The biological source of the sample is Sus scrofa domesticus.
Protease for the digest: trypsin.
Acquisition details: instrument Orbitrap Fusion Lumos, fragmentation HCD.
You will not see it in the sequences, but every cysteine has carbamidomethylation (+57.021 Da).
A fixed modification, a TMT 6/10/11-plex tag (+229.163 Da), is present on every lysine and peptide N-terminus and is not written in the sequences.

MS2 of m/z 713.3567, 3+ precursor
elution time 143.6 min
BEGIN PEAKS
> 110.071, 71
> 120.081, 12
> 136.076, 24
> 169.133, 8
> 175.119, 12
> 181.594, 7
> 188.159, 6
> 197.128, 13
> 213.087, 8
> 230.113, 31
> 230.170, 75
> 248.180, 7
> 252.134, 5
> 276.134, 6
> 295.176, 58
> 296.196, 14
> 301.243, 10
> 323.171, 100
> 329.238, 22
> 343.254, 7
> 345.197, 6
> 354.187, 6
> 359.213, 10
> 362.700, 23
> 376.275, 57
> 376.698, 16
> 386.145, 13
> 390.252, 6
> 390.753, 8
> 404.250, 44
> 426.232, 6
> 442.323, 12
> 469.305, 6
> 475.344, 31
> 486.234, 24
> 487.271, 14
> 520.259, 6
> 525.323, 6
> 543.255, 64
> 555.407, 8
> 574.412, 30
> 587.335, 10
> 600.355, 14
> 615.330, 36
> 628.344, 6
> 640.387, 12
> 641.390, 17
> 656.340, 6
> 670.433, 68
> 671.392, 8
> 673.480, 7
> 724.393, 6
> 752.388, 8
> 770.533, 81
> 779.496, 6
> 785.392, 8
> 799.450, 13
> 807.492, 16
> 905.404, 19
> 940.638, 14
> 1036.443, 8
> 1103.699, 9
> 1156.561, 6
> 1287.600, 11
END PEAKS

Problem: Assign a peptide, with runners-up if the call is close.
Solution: {"EQQHVMEELFQSTFR": "99%"}

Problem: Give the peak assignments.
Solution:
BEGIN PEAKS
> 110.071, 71 Imm-H
> 120.081, 12 Imm-F
> 136.076, 24 ?
> 169.133, 8 ?
> 175.119, 12 y1
> 181.594, 7 ?
> 188.159, 6 ?
> 197.128, 13 ?
> 213.087, 8 ?
> 230.113, 31 ?
> 230.170, 75 cleaved tag
> 248.180, 7 ?
> 252.134, 5 ?
> 276.134, 6 ?
> 295.176, 58 ?
> 296.196, 14 ?
> 301.243, 10 ?
> 323.171, 100 ?
> 329.238, 22 ?
> 343.254, 7 ?
> 345.197, 6 ?
> 354.187, 6 ?
> 359.213, 10 b1
> 362.700, 23 ?
> 376.275, 57 ?
> 376.698, 16 b4++
> 386.145, 13 ?
> 390.252, 6 ?
> 390.753, 8 ?
> 404.250, 44 ?
> 426.232, 6 b5++
> 442.323, 12 ?
> 469.305, 6 ?
> 475.344, 31 ?
> 486.234, 24 ?
> 487.271, 14 b2
> 520.259, 6 ?
> 525.323, 6 ?
> 543.255, 64 ?
> 555.407, 8 ?
> 574.412, 30 ?
> 587.335, 10 a3
> 600.355, 14 ?
> 615.330, 36 b3
> 628.344, 6 ?
> 640.387, 12 ?
> 641.390, 17 ?
> 656.340, 6 ?
> 670.433, 68 ?
> 671.392, 8 ?
> 673.480, 7 ?
> 724.393, 6 a4
> 752.388, 8 b4
> 770.533, 81 ?
> 779.496, 6 ?
> 785.392, 8 y6
> 799.450, 13 ?
> 807.492, 16 ?
> 905.404, 19 ?
> 940.638, 14 ?
> 1036.443, 8 ?
> 1103.699, 9 ?
> 1156.561, 6 y9
> 1287.600, 11 y10
END PEAKS

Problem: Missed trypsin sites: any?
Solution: No missed sites.

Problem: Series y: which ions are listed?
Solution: y1, y6, y9 and y10.